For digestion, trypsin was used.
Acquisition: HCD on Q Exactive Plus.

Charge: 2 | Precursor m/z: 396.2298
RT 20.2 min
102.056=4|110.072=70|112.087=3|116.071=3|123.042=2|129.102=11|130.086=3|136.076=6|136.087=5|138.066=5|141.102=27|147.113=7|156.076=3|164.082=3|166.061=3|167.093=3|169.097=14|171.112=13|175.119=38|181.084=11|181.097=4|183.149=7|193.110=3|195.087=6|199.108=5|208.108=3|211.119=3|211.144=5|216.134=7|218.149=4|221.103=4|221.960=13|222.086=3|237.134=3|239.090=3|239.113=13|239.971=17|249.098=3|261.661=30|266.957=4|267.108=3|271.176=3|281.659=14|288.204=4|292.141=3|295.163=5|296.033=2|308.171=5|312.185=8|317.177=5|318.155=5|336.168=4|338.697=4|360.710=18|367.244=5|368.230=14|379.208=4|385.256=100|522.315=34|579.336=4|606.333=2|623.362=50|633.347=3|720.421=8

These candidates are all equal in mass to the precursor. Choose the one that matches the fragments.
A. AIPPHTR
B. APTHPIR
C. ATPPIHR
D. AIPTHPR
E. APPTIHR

APTHPIR, option B. Count of matched b and y ions: 3 for A, 10 for B, 5 for C, 3 for D and 6 for E.

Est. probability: 0.99
Fragment annotation:
ion	m/z
y1 +R	175.119
y2 +I	288.204
y3 +P	385.256
y4 +H	522.315
y4 2+	261.661
y5 +T	623.362
y5 2+	312.185
y6 +P	720.421
y6 2+	360.710
b2 +AP	169.097
y2-NH3	271.176
y3-H2O	367.244
y3-NH3	368.230
y5-NH3	606.333
a2	141.102
int. PT-CO	171.112
int. PT-H2O	181.097
int. PI-CO	183.149
int. PT	199.108
int. TH-CO	211.119
int. PI	211.144
int. TH-H2O	221.103
int. TH	239.113
int. PTH-H2O	318.155
int. PTH	336.168
Imm-H	110.072
Imm-R-NH3	112.087